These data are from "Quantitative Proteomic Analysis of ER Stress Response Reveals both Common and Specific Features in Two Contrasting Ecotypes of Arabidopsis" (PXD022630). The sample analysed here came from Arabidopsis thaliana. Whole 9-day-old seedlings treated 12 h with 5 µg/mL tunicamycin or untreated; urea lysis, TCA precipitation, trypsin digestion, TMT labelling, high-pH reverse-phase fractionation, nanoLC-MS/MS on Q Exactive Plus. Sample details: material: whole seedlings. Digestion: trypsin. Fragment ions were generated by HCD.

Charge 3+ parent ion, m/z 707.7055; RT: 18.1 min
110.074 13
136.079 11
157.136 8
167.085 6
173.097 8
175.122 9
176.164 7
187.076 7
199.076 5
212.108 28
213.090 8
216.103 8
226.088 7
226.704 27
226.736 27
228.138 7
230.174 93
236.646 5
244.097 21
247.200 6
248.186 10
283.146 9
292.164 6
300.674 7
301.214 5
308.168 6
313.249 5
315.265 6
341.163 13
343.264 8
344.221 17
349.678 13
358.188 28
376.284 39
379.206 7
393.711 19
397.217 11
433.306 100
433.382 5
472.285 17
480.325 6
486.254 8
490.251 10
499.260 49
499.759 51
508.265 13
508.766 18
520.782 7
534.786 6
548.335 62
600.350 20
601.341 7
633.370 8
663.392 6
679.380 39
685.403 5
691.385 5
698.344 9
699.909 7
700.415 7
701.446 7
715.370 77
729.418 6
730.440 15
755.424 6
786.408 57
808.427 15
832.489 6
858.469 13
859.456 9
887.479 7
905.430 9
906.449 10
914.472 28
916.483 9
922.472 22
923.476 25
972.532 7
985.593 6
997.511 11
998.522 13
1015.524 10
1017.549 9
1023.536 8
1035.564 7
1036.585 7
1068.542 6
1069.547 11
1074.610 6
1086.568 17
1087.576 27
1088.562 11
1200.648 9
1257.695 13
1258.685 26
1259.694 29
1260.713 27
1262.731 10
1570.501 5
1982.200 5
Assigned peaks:
ion	m/z
cleaved tag	230.17
b1	344.22
y1	376.28
y2	433.31
b2	472.29
y3	548.34
b3	600.35
y4	679.38
b4-NH3	698.34
b4	715.37
b5	786.41
y5	808.43
y6-NH3	905.43
y6-NH3 isotope	906.45
b6	914.47
y6	922.47
y6 isotope	923.48
b7-H2O	997.51
b7-H2O isotope	998.52
b7	1015.52
y7-H2O	1017.55
y7	1035.56
y7 isotope	1036.59
b8-H2O	1068.54
b8-NH3	1069.55
b8	1086.57
Best candidate: (tmt)-NQQDAQTAINEMN(deam)GK(tmt), probability 0.99
Mods: a TMT 6/10/11-plex tag on the N-terminus, deamidation on N13 and a TMT 6/10/11-plex tag on K15
Chemical formula: C81[13C]8H147N23[15N]2O32S
Theoretical neutral mass: 2120.0574 Da
Precursor error: +17.6 ppm
Cleavages seen: 14 of 14
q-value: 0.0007